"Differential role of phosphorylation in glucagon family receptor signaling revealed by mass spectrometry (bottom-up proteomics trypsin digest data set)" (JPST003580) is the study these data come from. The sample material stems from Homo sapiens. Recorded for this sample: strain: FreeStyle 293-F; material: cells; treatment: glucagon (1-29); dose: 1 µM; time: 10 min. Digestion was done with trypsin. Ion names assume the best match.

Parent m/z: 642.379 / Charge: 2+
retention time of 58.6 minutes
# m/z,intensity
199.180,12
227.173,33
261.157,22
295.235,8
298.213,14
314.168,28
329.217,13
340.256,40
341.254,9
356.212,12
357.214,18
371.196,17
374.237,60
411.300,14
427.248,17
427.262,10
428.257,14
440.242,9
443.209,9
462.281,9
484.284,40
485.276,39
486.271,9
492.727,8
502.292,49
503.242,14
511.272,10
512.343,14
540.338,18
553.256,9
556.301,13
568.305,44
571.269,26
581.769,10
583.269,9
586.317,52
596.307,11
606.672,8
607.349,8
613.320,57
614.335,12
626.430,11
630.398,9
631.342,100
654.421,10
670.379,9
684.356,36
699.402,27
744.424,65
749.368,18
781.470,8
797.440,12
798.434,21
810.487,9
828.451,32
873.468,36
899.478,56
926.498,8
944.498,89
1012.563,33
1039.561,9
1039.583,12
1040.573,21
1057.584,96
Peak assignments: y5 744.42, y6 873.47, b3 298.21, b4 411.30, b5 540.34, b7 797.44, a5 512.34
Putative peptide: IALLEE(+57.02)ARRR, 0.35
Precursor neutral mass: 1282.743 Da